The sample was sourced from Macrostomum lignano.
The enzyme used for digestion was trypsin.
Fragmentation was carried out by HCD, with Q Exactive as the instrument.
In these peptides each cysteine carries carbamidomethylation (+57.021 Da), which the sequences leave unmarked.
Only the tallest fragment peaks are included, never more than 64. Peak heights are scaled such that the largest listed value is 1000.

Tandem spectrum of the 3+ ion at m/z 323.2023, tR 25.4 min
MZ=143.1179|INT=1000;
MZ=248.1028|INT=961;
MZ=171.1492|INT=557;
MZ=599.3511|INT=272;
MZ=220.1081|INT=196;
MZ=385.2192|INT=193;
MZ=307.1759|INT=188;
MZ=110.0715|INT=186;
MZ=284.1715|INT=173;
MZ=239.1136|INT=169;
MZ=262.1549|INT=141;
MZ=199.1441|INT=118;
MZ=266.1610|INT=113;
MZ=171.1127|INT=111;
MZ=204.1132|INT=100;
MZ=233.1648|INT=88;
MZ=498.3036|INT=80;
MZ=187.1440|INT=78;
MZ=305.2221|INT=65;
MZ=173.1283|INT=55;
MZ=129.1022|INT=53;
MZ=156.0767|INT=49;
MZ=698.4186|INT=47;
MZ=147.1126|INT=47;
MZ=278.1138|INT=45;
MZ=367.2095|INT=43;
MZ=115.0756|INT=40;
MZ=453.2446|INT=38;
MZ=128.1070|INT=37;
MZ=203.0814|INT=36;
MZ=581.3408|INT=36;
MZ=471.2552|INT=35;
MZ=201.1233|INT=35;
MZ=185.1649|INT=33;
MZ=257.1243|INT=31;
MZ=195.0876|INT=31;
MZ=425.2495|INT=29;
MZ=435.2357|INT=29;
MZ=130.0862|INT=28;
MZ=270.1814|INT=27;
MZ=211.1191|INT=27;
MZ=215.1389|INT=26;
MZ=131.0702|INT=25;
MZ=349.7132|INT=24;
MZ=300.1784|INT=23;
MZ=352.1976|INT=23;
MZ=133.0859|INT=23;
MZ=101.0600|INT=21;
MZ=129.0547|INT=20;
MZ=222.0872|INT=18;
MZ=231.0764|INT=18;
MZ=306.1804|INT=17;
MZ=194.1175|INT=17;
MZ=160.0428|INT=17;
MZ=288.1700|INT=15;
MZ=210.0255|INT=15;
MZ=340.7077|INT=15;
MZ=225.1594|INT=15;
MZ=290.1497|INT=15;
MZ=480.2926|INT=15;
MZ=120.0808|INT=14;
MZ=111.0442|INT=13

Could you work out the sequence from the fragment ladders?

The precursor's neutral mass is 966.585 Da, given m/z 323.2023 and charge 3+.

y series, C-terminal end first, starting from the mass of water plus a proton (19.018):
y1 147.1126: +128.0948 = K
y2 284.1715: +137.0589 = H
y3 385.2192: +101.0477 = T
y4 498.3036: +113.0844 = L/I
y5 599.3511: +101.0475 = T
y6 698.4186: +99.0675 = V
Delta mass, final y ion to intact peptide (MH+): 269.17 = tentatively L/I + R, order unknown

b series read N-terminus first; origin at a proton (1.007):
b2 171.1127: +170.1054 = tentatively A + V, or G + L/I, order unknown
b3 270.1814: +99.0687 = V

The steps fix [170.1054 Da]VVTLTHK, where a mass stands for residues that they leave open. Any L could be I.

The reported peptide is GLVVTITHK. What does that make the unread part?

- GL: calculated 170.106, observed 170.1054
Its calculated mass is 966.586 Da, and the precursor gives 966.585.

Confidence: confident, 99%
Matched peaks:
y1 +K 147.1126
y2 +H 284.1715
y3 +T 385.2192
y4 +I 498.3036
y5 +T 599.3511
y5++ 300.1784
y6 +V 698.4186
y6++ 349.7132
b2 +GL 171.1127
b3 +V 270.1814
y1-H2O 129.1022
y1-NH3 130.0862
y2-H2O 266.1610
y3-H2O 367.2095
y4-H2O 480.2926
y5-H2O 581.3408
y6-H2O++ 340.7077
a2 143.1179
int(ITH) 352.1976
int(TITH) 453.2446
imm(H) 110.0715